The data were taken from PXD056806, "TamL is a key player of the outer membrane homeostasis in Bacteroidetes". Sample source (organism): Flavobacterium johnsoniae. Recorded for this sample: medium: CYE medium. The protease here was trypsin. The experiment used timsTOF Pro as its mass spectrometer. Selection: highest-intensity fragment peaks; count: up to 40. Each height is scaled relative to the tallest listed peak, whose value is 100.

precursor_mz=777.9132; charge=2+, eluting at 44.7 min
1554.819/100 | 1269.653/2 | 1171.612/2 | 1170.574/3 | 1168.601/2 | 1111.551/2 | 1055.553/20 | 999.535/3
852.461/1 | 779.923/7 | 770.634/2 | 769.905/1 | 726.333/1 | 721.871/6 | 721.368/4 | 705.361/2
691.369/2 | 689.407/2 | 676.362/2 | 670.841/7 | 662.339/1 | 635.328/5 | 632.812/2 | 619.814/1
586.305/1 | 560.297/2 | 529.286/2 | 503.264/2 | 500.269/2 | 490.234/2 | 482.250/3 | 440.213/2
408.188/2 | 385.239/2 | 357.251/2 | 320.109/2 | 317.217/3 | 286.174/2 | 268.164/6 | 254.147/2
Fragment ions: y3 317.217 | y5 560.297 | y9 1055.553 | y10 1170.574 | y11 1269.653 | y11++ 635.328 | y12++ 670.841 | y13++ 721.368 | b3 286.174 | b4 385.239 | b5 500.269 | b11++ 619.814 | y12-NH3++ 662.339 | b3-H2O 268.164 | a4 357.251 | precursor 1554.819 | y13++ 13C 721.871
Candidates:
1) LTAVDGFYKNEAVK [99%]
PTMs: none
Molecular formula: C71H111N17O22
Monoisotopic mass: 1553.8090 Da
Intensity explained: 78%
Bond coverage: 7 of 13